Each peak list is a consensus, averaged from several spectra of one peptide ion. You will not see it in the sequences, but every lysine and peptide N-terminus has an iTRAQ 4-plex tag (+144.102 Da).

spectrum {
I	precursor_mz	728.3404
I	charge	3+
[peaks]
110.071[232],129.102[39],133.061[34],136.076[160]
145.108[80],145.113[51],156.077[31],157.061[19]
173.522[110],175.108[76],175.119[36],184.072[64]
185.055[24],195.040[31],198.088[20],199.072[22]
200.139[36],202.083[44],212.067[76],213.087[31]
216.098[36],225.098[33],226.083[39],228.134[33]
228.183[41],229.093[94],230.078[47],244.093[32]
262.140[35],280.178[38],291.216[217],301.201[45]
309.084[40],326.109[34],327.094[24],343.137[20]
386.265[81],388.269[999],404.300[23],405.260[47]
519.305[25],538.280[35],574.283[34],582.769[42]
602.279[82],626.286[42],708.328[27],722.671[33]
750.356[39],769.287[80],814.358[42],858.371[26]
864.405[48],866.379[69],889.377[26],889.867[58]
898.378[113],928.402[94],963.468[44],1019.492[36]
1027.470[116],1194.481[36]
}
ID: YM[Oxidation]FPDNVHSNNSGGDPK (prob. 0.99)
Modified residues: oxidation on M2 | Formula: C88[13C]6H139N25[15N]2O31S | Theoretical neutral mass: 2181.9993 Da | Bonds covered: 8 of 16 | Protein match: Falcilysin (FLN, Q76NL8) | Position in protein: 262-278 | Species: Plasmodium falciparum | Order not fixed by the main ion series: Y1-F3, P4-D5, N10-D15
Assigned peaks:
110.071 imm. H
136.076 imm. Y
145.108 intact tag
184.072 internal-SN-H2O
202.083 internal-SN
213.087 internal-PD
225.098 internal-HS
229.093 internal-NN
230.078 internal-DN
280.178 a1
291.216 y1
388.269 y2
538.280 b3-CH4SO
574.283 a3
582.769 b8²⁺
602.279 b3
626.286 b9²⁺
722.671 precursor-NH3³⁺
750.356 b5-CH4SO
814.358 b5
864.405 b6-CH4SO
889.377 b15-H2O²⁺
889.867 b15-NH3²⁺
898.378 b15²⁺
928.402 b6
963.468 b7-CH4SO
1019.492 y9
1027.470 b7

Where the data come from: The biological source of the sample is Plasmodium falciparum. Frag. method: HCD.